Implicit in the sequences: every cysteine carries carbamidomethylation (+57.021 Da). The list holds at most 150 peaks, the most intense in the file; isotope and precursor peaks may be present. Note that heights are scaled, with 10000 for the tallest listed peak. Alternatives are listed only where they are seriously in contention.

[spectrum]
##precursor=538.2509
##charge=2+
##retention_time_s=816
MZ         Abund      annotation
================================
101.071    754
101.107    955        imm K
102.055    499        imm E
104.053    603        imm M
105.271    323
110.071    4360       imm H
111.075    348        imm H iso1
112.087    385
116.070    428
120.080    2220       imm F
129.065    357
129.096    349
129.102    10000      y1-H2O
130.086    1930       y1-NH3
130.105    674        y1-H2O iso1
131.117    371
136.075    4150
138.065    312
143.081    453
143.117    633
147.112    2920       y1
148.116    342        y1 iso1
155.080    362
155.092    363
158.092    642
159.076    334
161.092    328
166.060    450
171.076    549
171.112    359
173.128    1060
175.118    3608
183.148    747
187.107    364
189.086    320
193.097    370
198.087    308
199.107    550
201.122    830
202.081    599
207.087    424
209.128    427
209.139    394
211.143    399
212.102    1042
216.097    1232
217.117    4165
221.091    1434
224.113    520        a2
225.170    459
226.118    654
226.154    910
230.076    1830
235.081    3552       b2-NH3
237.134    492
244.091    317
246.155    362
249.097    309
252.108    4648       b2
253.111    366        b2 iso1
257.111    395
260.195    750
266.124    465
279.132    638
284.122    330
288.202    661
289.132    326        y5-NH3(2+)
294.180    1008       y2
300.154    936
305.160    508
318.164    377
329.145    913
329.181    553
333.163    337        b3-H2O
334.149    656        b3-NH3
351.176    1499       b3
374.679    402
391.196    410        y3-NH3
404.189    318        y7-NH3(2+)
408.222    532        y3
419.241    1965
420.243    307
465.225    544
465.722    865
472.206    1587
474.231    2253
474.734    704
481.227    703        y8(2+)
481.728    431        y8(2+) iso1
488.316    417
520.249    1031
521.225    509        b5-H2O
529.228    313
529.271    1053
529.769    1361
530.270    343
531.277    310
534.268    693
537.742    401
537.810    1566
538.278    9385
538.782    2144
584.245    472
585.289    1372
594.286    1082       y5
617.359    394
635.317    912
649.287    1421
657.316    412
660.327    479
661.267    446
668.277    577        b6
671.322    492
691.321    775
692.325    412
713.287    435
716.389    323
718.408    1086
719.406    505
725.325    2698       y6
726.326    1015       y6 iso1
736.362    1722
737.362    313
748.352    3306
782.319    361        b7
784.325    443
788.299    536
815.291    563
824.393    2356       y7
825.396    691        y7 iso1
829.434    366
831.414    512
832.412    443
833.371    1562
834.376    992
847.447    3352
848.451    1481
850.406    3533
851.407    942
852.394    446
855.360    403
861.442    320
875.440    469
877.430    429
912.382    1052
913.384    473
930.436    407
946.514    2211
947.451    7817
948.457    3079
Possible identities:
#1 NHVMGENFK (prob. 99%)
Modifications: none | Elemental formula: C46H70N14O14S | Explained intensity: 30% | Protein: Phosphomannomutase (LOC116291174, A0A6P8HNG2) | Residues: 197-205 | Neutral mass: 1074.487 Da | Order taken from the database: G5-E6

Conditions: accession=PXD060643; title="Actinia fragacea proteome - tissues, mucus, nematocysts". The origin of the sample is Actinia fragacea. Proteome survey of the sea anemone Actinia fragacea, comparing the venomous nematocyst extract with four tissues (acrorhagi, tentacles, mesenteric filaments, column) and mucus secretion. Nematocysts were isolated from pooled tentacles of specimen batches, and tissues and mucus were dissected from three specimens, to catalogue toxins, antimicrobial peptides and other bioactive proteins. Sample conditions: extract: SDT buffer protein extract, trypsin digest. Digestion protease: trypsin. The peptide ions were fragmented by HCD; the mass spectrometer was Q Exactive HF.